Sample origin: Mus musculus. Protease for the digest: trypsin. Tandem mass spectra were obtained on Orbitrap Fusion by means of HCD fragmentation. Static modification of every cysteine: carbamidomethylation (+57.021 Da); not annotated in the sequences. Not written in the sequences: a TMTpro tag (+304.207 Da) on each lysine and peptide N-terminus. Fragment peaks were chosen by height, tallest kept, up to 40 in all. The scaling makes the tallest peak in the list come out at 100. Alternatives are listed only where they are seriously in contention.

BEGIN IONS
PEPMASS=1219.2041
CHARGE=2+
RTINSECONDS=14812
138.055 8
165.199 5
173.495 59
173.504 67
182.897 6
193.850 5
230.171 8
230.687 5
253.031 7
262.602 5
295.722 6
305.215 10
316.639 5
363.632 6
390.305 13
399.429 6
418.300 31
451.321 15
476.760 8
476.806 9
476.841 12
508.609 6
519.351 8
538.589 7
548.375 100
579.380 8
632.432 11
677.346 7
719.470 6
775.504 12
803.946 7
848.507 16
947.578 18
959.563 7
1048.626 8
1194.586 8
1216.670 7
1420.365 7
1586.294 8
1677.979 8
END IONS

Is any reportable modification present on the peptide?
No, none to report.

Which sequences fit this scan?
LTLSEVTGQGLCVGAVPK
ID confidence: 99%

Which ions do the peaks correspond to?
451.321,y1+
548.375,y2+
775.504,y5+
418.300,b1+
519.351,b2+
632.432,b3+
719.470,b4+
848.507,b5+
947.578,b6+
1048.626,b7+
1216.670,b9-NH3+
390.305,a1+
305.215,cleaved tag

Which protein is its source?
MLV-related proviral Env polyprotein (P10404), residues 345 to 362; the same sequence is also encoded elsewhere (other genes: 9).

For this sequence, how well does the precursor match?
The calculated m/z comes out at 1219.2026, for an error of +1.2 ppm.

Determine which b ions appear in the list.
b1, b2, b3, b4, b5, b6 and b7.